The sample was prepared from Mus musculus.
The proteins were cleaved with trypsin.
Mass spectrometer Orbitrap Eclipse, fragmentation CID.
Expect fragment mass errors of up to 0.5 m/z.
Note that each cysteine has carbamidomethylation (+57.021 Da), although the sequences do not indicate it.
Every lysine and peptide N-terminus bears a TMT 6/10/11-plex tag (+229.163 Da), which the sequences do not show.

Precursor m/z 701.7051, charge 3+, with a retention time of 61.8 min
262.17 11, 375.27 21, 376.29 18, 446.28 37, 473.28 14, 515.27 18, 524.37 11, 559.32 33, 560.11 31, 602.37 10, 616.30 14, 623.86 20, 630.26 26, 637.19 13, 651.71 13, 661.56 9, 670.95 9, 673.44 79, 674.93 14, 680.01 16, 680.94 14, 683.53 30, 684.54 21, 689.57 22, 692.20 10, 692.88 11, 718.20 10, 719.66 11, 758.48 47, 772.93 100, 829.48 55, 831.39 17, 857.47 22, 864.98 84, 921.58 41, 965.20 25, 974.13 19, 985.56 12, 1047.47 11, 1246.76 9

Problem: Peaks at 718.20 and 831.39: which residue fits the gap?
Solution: The spacing comes out at 113.19. That corresponds to leucine or isoleucine (L/I), residue mass 113.08.

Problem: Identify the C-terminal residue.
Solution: Arginine (R)

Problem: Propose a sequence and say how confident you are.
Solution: ENMNLSEAQVQALALSR
Posterior probability: 99%

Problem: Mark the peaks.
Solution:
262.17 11 y2, 375.27 21 y3, 376.29 18 unassigned, 446.28 37 y4, 473.28 14 b2, 515.27 18 unassigned, 524.37 11 b7^2, 559.32 33 y5, 560.11 31 unassigned, 602.37 10 unassigned, 616.30 14 unassigned, 623.86 20 b9^2, 630.26 26 y6, 637.19 13 y12^2, 651.71 13 unassigned, 661.56 9 unassigned, 670.95 9 unassigned, 673.44 79 b10^2, 674.93 14 unassigned, 680.01 16 unassigned, 680.94 14 unassigned, 683.53 30 unassigned, 684.54 21 unassigned, 689.57 22 unassigned, 692.20 10 unassigned, 692.88 11 unassigned, 718.20 10 b4, 719.66 11 unassigned, 758.48 47 y7, 772.93 100 b12^2, 829.48 55 b13^2, 831.39 17 b5, 857.47 22 y8, 864.98 84 b14^2, 921.58 41 b15^2, 965.20 25 b16^2, 974.13 19 unassigned, 985.56 12 y9, 1047.47 11 b7, 1246.76 9 unassigned